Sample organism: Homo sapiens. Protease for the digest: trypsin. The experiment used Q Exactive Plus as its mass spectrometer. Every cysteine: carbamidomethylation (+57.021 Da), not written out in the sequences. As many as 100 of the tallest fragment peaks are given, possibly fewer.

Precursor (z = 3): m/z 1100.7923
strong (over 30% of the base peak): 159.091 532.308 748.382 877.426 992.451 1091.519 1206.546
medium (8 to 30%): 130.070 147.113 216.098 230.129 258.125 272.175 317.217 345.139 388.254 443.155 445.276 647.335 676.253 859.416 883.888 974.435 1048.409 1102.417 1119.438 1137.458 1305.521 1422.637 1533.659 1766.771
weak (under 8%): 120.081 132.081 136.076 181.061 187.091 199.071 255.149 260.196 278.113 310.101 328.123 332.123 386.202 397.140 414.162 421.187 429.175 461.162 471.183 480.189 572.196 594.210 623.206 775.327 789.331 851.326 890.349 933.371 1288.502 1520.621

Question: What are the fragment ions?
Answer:
immonium F: 120.081
immonium Y: 136.076
y1: 147.113
immonium W: 159.091
SQ internal: 216.098
a2: 230.129
b2: 258.125
y2: 260.196
YN internal: 278.113
y3: 317.217
SQE internal: 345.139
y4: 388.254
b3: 421.187
y5: 445.276
y6: 532.308
y7: 647.335
y8: 748.382
b7: 851.326
y9-H2O: 859.416
y9: 877.426
y17-H3PO4(2+): 883.888
b8-H2O: 890.349
y10-H2O: 974.435
y10: 992.451
b10-H2O: 1048.409
y11: 1091.519
b11-H2O: 1119.438
b11: 1137.458
y12: 1206.546
b12-H2O: 1305.521
y14-H3PO4: 1422.637
y14: 1520.621
y17-H3PO4: 1766.771

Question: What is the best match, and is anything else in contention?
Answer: WAYNNSDGGTAWISQES[Phospho]FDVDETDSGAGLK
Assignment confidence: 95%